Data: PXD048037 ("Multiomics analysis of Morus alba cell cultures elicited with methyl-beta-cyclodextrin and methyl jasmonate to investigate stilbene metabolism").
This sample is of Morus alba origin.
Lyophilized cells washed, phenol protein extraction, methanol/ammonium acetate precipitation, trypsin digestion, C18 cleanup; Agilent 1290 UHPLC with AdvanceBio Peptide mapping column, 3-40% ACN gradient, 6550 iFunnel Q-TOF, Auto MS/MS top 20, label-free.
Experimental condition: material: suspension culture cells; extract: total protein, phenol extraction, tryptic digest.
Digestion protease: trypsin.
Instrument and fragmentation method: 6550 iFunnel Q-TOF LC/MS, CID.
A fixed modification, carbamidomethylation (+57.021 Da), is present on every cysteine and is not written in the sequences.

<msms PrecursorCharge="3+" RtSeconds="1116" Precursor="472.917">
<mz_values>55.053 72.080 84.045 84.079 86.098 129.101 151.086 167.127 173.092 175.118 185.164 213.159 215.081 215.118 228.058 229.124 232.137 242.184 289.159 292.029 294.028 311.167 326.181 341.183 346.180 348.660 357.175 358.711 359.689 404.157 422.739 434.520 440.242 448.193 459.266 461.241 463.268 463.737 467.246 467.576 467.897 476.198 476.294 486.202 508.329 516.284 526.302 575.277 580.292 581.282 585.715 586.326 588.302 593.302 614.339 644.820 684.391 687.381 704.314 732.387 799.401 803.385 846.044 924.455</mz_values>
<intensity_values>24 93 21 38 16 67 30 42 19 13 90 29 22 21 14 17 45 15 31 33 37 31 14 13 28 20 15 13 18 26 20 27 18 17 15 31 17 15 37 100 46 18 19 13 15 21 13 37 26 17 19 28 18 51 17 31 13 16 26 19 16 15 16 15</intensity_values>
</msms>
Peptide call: KEEVKVEVEDGR
Estimated probability: 99%
Modifications: none
Calculated monoisotopic mass: 1415.7256 Da
Cleavages seen: 8 of 11
Residues whose order the peaks leave open: E3-K5, E9-D10
Ions assigned: y1 +R (175.12), y2 +G (232.14), y4 +ED (476.20), y5 +V (575.28), y6 +E (704.31), y7 +V (803.39), y10(2+) +EVK (580.29), y11(2+) +E (644.82), b5 (614.34), b10(2+) (593.30), y2-NH3 (215.12), precursor-NH3(3+) (467.25), immonium V (72.08), immonium E-H2O (84.05)